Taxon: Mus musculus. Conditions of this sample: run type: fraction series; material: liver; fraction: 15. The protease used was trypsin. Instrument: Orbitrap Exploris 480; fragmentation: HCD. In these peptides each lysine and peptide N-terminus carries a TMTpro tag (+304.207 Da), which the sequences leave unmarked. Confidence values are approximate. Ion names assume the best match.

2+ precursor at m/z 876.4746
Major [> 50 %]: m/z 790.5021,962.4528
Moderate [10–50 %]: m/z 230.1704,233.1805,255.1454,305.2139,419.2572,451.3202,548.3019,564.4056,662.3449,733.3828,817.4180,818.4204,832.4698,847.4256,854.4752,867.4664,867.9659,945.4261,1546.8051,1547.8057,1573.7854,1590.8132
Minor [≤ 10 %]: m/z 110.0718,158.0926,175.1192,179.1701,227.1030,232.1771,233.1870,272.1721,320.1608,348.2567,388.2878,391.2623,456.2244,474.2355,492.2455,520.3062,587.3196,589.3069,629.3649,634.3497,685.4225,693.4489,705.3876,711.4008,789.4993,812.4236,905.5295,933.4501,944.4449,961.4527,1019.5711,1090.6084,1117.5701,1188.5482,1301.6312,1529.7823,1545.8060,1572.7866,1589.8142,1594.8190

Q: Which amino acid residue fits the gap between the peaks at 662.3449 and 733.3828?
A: A difference of 71.0379 is observed; it matches alanine (A), residue mass 71.0371.

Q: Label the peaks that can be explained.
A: 451.3202 y1 +K | 564.4056 y2 +L | 693.4489 y3 +E | 790.5021 y4 +P | 905.5295 y5 +D | 1019.5711 y6 +N | 1090.6084 y7 +A | 419.2572 b1 +N | 548.3019 b2 +E | 662.3449 b3 +N | 733.3828 b4 +A | 847.4256 b5 +N | 962.4528 b6 +D | 1188.5482 b8 +PE | 1301.6312 b9 +L | 944.4449 b6-H2O | 945.4261 b6-NH3 | 391.2623 a1 | 520.3062 a2 | 634.3497 a3 | 705.3876 a4 | 867.4664 prec-H2O++ | 867.9659 prec-NH3++ | 227.1030 internal PE | 305.2139 whole tag

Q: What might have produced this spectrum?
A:
  NENANDPELK: very high

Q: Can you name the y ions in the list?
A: y1, y2, y3, y4, y5, y6 and y7.

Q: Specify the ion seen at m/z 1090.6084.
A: Peak m/z 1090.6084 -> y7: the last 7 residues (ANDPELK), charge 1+.